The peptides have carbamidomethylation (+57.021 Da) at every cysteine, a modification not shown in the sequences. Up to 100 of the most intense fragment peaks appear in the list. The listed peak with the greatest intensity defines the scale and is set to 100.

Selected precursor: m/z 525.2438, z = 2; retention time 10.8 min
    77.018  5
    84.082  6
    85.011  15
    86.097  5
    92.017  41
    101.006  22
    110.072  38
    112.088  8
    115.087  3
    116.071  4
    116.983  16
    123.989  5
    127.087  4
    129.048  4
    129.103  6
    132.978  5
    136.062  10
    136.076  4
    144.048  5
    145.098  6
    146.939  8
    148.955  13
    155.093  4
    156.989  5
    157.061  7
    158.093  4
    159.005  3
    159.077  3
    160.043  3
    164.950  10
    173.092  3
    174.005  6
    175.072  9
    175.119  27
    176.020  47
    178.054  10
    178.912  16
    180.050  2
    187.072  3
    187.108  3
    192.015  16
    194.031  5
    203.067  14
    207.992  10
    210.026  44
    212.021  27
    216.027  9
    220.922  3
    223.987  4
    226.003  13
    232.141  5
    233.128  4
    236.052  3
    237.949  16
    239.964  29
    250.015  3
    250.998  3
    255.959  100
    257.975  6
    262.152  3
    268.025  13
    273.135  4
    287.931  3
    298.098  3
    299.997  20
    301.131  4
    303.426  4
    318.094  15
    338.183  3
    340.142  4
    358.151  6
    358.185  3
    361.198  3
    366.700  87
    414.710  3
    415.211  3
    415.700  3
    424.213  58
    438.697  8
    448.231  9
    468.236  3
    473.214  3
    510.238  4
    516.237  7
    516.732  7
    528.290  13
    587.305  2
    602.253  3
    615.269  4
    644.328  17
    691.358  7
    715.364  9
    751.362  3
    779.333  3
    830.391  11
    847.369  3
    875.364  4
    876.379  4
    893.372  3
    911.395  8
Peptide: SDDAGRSWR
Certainty: good
Other possibilities: none
Chemical formula: C42H64N16O16 | Calculated monoisotopic mass: 1048.4686 Da | Mass error: +4.2 ppm | Intensity explained: 28% | Cleavages seen: 5 of 8 | Species: Candidatus Nitrospira | Measured neutral mass: 1048.473 Da | Residues whose order the peaks leave open: S1-D2, A4-R6
Annotation:
- immonium R-NH3, 112.088
- y1-NH3, 158.093
- a2, 175.072
- y1, 175.119
- b2, 203.067
- b3, 318.094
- y6-NH3^2, 358.185
- y2, 361.198
- y6^2, 366.700
- y7-H2O^2, 415.211
- y7-NH3^2, 415.700
- y7^2, 424.213
- y3, 448.231
- y8-NH3^2, 473.214
- precursor-H2O^2, 516.237
- precursor-NH3^2, 516.732
- y4-NH3, 587.305
- b6, 602.253
- y5-NH3, 644.328
- y6-NH3, 715.364
- y7-NH3, 830.391
- a8, 847.369
- b8, 875.364

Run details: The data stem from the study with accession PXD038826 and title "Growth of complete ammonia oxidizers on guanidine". The biological material was derived from Candidatus Nitrospira inopinata. Cells lysed in urea/thiourea, reduced with DTT, alkylated with iodoacetamide, trypsin digested, desalted on C18 ZipTips; nanoLC-MS on Q Exactive HF, Orbitrap MS 350-1550 m/z at 120,000 resolution. Cleavage enzyme: trypsin. The fragmentation method was HCD, and the measurements were made on Q Exactive HF.